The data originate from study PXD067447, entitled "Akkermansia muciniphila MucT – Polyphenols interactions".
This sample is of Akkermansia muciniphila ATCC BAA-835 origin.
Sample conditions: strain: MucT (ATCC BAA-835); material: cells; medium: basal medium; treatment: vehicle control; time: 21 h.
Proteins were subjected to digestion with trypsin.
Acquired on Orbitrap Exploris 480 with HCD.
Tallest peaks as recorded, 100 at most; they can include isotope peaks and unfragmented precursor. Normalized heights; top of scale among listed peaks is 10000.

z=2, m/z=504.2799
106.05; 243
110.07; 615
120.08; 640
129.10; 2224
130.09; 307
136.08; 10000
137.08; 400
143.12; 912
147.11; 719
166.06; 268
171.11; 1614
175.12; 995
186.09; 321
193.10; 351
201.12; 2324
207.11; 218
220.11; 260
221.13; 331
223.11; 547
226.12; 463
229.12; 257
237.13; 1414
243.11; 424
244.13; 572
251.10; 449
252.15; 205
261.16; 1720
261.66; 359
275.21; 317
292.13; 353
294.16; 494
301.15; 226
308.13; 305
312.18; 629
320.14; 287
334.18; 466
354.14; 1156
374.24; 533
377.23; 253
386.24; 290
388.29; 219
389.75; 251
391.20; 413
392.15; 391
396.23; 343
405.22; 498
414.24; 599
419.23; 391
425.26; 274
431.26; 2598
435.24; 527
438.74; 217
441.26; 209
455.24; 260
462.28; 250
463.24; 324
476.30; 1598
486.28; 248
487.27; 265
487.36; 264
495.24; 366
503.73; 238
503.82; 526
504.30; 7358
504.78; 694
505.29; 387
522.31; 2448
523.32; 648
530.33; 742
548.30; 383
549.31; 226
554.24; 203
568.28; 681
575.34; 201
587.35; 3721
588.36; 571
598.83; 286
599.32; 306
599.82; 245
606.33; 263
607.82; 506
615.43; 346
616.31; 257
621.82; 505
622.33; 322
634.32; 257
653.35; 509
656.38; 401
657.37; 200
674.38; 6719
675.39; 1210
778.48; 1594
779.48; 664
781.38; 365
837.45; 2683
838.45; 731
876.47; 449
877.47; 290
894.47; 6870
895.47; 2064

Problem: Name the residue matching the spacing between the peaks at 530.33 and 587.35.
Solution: The separation is 57.02, consistent with glycine (G) at residue mass 57.02.

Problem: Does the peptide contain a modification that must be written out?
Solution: No reportable modification.

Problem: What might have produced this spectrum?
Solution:
1. LGYSGVGLNK | confident

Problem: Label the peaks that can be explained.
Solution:
129.10,y1-H2O
130.09,y1-NH3
136.08,Y immonium
137.08,Y immonium 13C
143.12,a2
147.11,y1
171.11,b2
223.11,int. YS-CO
244.13,y2-NH3
251.10,int. YS
261.16,y2
308.13,int. GYS
334.18,b3
374.24,y3
414.24,y4-NH3
419.23,y8^2+
431.26,y4
438.74,y9-H2O^2+
530.33,y5
587.35,y6
588.36,y6 13C
606.33,a7
616.31,b7-H2O
634.32,b7
656.38,y7-H2O
674.38,y7
675.39,y7 13C
837.45,y8
838.45,y8 13C
894.47,y9
895.47,y9 13C

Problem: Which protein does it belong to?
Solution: Peptidase M23 (Amuc_0465, B2UNJ1), residues 167 to 176.